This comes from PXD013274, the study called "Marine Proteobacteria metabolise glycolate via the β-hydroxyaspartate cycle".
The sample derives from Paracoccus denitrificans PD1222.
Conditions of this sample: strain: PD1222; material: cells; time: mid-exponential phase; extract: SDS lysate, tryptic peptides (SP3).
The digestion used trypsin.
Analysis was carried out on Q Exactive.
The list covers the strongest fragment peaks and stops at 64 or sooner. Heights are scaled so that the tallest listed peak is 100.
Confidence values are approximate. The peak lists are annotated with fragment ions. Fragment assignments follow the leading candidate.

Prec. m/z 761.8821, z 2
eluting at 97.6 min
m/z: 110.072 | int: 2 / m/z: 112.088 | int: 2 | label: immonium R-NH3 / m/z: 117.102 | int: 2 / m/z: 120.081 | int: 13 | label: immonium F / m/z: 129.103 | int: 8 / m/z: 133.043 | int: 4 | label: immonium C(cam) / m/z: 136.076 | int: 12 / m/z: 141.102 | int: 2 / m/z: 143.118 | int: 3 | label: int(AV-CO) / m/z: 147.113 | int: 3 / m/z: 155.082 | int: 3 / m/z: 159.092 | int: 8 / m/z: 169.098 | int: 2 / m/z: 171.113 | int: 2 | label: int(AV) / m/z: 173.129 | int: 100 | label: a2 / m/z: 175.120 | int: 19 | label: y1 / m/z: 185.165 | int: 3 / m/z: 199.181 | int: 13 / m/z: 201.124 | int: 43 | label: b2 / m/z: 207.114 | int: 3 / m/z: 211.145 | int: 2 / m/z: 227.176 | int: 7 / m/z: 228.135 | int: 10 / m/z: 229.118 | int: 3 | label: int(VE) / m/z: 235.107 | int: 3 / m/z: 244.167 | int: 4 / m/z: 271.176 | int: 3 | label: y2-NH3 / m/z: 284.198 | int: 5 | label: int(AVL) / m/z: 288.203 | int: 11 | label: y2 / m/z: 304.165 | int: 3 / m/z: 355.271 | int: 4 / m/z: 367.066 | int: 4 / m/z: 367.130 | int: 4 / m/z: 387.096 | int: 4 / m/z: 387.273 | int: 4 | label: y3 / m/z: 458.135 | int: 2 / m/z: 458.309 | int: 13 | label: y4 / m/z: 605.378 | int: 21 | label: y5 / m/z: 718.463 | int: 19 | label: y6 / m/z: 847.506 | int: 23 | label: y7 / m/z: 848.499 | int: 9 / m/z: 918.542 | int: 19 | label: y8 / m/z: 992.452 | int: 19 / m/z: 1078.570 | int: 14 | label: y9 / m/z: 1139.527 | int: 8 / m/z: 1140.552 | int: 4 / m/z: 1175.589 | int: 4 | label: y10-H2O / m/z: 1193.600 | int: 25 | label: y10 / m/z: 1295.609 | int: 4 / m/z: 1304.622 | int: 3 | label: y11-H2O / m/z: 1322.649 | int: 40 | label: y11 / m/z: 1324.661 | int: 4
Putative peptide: TVEDC[Carbamidomethyl]AELFAVLR, 99%
Mods: carbamidomethylation on C5; Precursor error: -0.1 ppm; Bond coverage: 11 of 12; Protein: Amidase (Pden_2671, A1B5G4); Protein's organism: Paracoccus denitrificans